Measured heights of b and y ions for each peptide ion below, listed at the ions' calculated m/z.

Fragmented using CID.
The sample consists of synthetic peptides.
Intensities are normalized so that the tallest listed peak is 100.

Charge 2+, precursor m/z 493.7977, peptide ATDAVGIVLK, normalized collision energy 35
• 529.371:100.0 (y5+)
• 814.503:73.0 (y8+)
• 628.439:55.0 (y6+)
• 458.225:54.0 (b5+)
• 359.156:43.0 (b4+)
• 699.476:20.0 (y7+)
• 173.092:14.0 (b2+)
• 288.119:11.0 (b3+)
• 472.349:11.0 (y4+)
• 840.483:9.0 (b9+)
• 260.197:7.0 (y2+)
• 727.398:7.0 (b8+)
• 515.246:5.0 (b6+)
• 407.755:4.0 (y8++)
• 147.113:2.0 (y1+)
• 915.551:1.0 (y9+)

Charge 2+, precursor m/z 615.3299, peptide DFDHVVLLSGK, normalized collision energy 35
• 426.769:100.0 (y8++)
• 715.471:90.0 (y7+)
• 557.816:78.0 (y10++)
• 484.282:59.0 (y9++)
• 515.188:55.0 (b4+)
• 517.334:49.0 (y5+)
• 939.493:49.0 (b8+)
• 291.166:48.0 (y3+)
• 826.409:48.0 (b7+)
• 713.325:44.0 (b6+)
• 852.530:43.0 (y8+)
• 404.250:42.0 (y4+)
• 967.557:36.0 (y9+)
• 1026.526:15.0 (b9+)
• 204.134:11.0 (y2+)
• 263.103:7.0 (b2+)
• 378.130:6.0 (b3+)
• 470.250:5.0 (b8++)
• 1083.547:4.0 (b10+)
• 413.708:2.0 (b7++)
• 357.166:1.0 (b6++)

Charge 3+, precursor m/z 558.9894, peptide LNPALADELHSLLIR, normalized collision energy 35
• 724.417:100.0 (y13++)
• 228.134:7.0 (b2+)
• 583.830:6.0 (y10++)
• 640.372:4.0 (y11++)
• 548.311:1.0 (y9++)
• 675.891:1.0 (y12++)
• 781.438:1.0 (y14++)

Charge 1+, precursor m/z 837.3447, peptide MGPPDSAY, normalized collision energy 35
• 649.283:100.0 (y6+)
• 656.271:43.0 (b7+)
• 498.202:7.0 (b5+)
• 585.234:6.0 (b6+)
• 706.304:4.0 (y7+)
• 552.230:3.0 (y5+)

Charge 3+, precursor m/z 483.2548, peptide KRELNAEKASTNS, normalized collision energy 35
• 671.857:100.0 (b12++)
• 614.836:52.9 (b11++)
• 421.230:41.2 (b7++)
• 607.305:23.5 (y6+)
• 404.196:17.7 (y8++)
• 564.312:17.7 (b10++)
• 520.796:14.7 (b9++)
• 356.709:11.8 (b6++)
• 461.217:8.8 (y9++)
• 641.373:8.8 (b5+)
• 736.347:8.8 (y7+)
• 807.384:8.8 (y8+)
• 408.173:5.9 (y4+)
• 660.331:5.9 (y12++)
• 321.140:2.9 (y3+)
• 414.246:2.9 (b3+)
• 527.330:2.9 (b4+)

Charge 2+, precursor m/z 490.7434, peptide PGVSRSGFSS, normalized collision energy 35
• 438.222:100.0 (b9++)
• 727.337:80.0 (y7+)
• 883.427:70.0 (y9+)
• 788.405:62.0 (b8+)
• 826.405:47.0 (y8+)
• 394.706:22.0 (b8++)
• 155.081:20.0 (b2+)
• 640.305:20.0 (y6+)
• 641.337:20.0 (b7+)
• 254.150:15.0 (b3+)
• 193.082:13.0 (y2+)
• 497.283:11.0 (b5+)
• 584.315:11.0 (b6+)
• 875.437:11.0 (b9+)
• 484.204:10.0 (y5+)
• 321.172:9.0 (b7++)
• 341.182:6.0 (b4+)
• 292.661:5.0 (b6++)
• 413.706:5.0 (y8++)
• 442.217:4.0 (y9++)
• 340.150:3.0 (y3+)
• 249.145:2.0 (b5++)
• 364.172:2.0 (y7++)
• 397.172:2.0 (y4+)